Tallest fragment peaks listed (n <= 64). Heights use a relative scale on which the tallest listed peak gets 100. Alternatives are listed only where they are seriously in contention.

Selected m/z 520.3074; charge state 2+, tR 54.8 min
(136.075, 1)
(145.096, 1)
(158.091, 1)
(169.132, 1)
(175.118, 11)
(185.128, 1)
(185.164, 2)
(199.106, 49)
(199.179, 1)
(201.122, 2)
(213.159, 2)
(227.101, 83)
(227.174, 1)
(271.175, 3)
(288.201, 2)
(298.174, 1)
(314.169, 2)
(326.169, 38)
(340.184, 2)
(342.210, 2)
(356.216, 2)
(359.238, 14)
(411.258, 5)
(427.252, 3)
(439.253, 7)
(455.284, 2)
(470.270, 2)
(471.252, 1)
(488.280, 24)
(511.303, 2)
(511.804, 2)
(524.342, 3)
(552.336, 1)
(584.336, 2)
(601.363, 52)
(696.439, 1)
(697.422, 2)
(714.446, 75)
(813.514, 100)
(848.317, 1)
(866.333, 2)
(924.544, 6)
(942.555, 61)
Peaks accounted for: {"y1": 175.118, "y2": 288.201, "y3": 359.238, "y4": 488.280, "y5": 601.363, "y6": 714.446, "y7": 813.514, "y8": 942.555, "b2": 227.101, "b3": 326.169, "b4": 439.253, "b5": 552.336, "y1-NH3": 158.091, "y2-NH3": 271.175, "y3-NH3": 342.210, "y4-H2O": 470.270, "y4-NH3": 471.252, "y5-NH3": 584.336, "y6-H2O": 696.439, "y6-NH3": 697.422, "y8-H2O": 924.544, "a2": 199.106, "a3": 298.174, "a4": 411.258, "a5": 524.342, "precursor-H2O++": 511.303, "internal-AI": 185.128, "internal-VL-CO": 185.164, "internal-LL-CO": 199.179, "internal-VL": 213.159, "internal-LL": 227.174, "internal-LEA": 314.169, "internal-LLE": 356.216, "internal-LLEA": 427.252, "internal-EVLL": 455.284}
Top candidate: PEVLLEAIR [near certain, 99%]
Modifications: none | Mass error: -6.8 ppm | Matched intensity: 98% | Bond coverage: 8 of 8 | Order not shown by the fragments: none

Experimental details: The protease used was trypsin. Which instrument and fragmentation? Orbitrap Fusion Lumos and HCD.